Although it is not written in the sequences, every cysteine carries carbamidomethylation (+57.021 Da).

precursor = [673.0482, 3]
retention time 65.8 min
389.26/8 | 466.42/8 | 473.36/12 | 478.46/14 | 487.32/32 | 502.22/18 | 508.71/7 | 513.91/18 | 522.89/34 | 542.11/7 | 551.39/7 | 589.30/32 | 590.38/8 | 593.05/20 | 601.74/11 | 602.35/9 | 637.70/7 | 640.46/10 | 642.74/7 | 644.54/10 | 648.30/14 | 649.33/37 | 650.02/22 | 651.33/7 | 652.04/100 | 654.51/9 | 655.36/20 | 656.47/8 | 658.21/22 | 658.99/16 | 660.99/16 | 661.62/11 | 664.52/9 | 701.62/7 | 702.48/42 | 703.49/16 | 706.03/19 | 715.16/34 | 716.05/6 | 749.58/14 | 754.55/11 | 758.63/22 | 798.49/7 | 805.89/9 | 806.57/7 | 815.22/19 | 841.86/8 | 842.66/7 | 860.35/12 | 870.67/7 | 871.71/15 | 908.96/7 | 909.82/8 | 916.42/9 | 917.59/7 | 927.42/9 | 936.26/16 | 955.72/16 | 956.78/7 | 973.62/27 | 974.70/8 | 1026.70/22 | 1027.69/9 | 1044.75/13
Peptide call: GSLRSPDFIAGTLLSLLEK (near certain)
Mods: none | Formula: C91H153N23O28 | Error: -1.4 ppm | Share of listed intensity explained: 49% | Bond coverage: 8 of 18 | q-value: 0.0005 | Protein: Benzil reductase ((S)-benzoin forming) (yueD, O32099) | Residues: 211-229 | Protein's organism: Bacillus subtilis | Neutral mass: 2016.123 Da
Identified fragments: [(389.26, "y3"), (478.46, "b9-H2O++ or y9-H2O++"), (487.32, "y9++ or b9++"), (502.22, "y4"), (513.91, "b10-H2O++ or y10-H2O++"), (522.89, "y10++ or b10++"), (551.39, "b11++"), (589.30, "y5"), (590.38, "y5 M+1"), (601.74, "b12++"), (649.33, "b13-H2O++"), (658.21, "b13++"), (702.48, "y6"), (703.49, "y6 M+1"), (706.03, "b14-H2O++"), (715.16, "b14++"), (758.63, "b15++"), (798.49, "y7-NH3"), (815.22, "b16++"), (860.35, "b8"), (871.71, "b17++ or y16-H2O++"), (916.42, "y8"), (917.59, "y8 M+1"), (936.26, "b18++"), (973.62, "y9 or b9")]

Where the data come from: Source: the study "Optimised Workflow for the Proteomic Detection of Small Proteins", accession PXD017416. The sample under study is from Bacillus subtilis subsp. subtilis str. 168. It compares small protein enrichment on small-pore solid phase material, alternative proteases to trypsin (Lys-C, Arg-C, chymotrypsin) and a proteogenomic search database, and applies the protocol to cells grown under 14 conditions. The sample: strain: 168 trp+; material: cells (intracellular proteins); extract: Lys-C digest; method: LTQ Orbitrap Elite, CID. The enzyme used for digestion was trypsin. Fragmentation technique: CID. MS2 resolution: low (0.5 m/z tolerance).